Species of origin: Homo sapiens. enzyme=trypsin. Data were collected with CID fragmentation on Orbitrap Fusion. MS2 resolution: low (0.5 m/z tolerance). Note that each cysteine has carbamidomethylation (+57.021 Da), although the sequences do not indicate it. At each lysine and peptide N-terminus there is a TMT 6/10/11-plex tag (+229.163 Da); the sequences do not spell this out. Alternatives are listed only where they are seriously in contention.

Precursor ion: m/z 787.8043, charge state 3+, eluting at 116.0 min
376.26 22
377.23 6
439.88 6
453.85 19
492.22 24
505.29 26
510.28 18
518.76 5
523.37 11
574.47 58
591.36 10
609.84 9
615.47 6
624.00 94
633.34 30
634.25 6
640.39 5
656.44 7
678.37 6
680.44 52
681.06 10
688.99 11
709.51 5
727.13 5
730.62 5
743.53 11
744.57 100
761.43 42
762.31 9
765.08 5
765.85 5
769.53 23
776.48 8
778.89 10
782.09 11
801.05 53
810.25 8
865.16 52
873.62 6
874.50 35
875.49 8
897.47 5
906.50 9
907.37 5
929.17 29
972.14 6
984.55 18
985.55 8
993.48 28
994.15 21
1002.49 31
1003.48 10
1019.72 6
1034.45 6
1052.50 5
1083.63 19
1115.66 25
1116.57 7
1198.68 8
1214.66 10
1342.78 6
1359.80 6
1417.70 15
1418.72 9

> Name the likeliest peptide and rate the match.
AQQVLHLQVLQLQQEK
Match confidence: near certain, 99%

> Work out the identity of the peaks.
376.26  y1+
377.23  y1+ 13C
453.85  b6++
505.29  y2+
510.28  b7++
574.47  b8++
624.00  b9++
633.34  y3+
634.25  y3+ 13C
656.44  b4+
680.44  b10++
744.57  b11++
761.43  y4+
762.31  y4+ 13C
769.53  b5+
782.09  precursor-H2O+++
801.05  b12++
865.16  b13++
874.50  y5+
875.49  y5+ 13C
906.50  b6+
907.37  b6+ 13C
929.17  b14++
984.55  y6-H2O+ or b15-H2O++
993.48  b15++
1002.49  y6+
1003.48  y6+ 13C
1019.72  b7+
1115.66  y7+
1116.57  y7+ 13C
1214.66  y8+
1342.78  y9+
1359.80  b10+

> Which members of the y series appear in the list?
y1, y2, y3, y4, y5, y6, y7, y8 and y9.